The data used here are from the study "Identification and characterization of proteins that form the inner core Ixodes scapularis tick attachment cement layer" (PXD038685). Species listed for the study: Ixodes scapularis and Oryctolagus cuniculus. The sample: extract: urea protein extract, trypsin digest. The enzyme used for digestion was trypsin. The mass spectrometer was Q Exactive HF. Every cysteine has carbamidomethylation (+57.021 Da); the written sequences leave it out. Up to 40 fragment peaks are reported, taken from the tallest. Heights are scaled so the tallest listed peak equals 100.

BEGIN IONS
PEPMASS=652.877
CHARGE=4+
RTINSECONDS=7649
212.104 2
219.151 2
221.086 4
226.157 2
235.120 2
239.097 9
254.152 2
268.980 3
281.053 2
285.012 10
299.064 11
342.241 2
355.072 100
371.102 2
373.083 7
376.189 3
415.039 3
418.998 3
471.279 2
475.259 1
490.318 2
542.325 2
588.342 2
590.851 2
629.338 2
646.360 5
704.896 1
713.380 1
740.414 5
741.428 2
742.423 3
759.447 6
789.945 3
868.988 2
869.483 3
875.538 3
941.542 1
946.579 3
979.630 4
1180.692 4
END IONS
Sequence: (carb)-KVFLDLLSAVANNPHAAFGLQLVK (unlikely, 30%) or K(carb)VFLDLLSAVANNPHAAFGLQLVK (unlikely, 10%) or none of these (possible, 60%)
Same sequence; the site is what is uncertain.
Fragment annotation under the best match:
mz,ion
875.538,y8+
946.579,y9+
542.325,y10++
1180.692,y11+
590.851,y11++
704.896,y13++
740.414,y14++
789.945,y15++
868.988,y17++
646.360,b5+
759.447,b6+
342.241,y3-NH3+
254.152,b2-NH3+
629.338,b5-NH3+
741.428,b6-H2O+
742.423,b6-NH3+
941.542,b8-H2O+
471.279,b8-H2O++
376.189,internal FLD
475.259,internal VFLD
869.483,y17++ 13C